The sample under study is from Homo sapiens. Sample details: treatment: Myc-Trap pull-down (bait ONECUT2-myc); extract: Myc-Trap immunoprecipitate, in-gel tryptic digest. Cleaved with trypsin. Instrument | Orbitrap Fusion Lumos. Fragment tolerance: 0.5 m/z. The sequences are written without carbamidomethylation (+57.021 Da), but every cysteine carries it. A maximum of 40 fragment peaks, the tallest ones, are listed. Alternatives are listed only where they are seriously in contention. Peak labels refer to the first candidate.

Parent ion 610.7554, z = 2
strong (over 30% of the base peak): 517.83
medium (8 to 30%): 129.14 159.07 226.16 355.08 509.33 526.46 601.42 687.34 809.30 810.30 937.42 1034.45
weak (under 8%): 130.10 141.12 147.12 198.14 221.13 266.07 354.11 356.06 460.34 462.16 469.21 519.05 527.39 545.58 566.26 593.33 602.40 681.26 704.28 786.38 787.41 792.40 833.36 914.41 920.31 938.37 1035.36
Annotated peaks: y1 +K (147.12); y4 +CCV (566.26); y5 +D (681.26); y6 +Q (809.30); y7 +Q (937.42); y7²⁺ (469.21); y8 +P (1034.45); y8²⁺ (517.83); y1-H2O (129.14); y6-NH3 (792.40); y7-NH3 (920.31); b3-H2O (266.07); a2 (159.07); y6+i (810.30); y7+i (938.37); y8+i (1035.36)
Possible sequences:
  GEPQQDCCVK 99%
Modified residues: only the fixed ones
Elemental formula: C47H77N15O19S2
Cleavages seen: 6 of 9
Protein: Histone-lysine N-methyltransferase EHMT1 (EHMT1, Q9H9B1)
Position in protein: 13-22
Taxon: Homo sapiens
Precursor neutral mass: 1219.496 Da
Order not fixed by the main ion series: G1-E2, C7-V9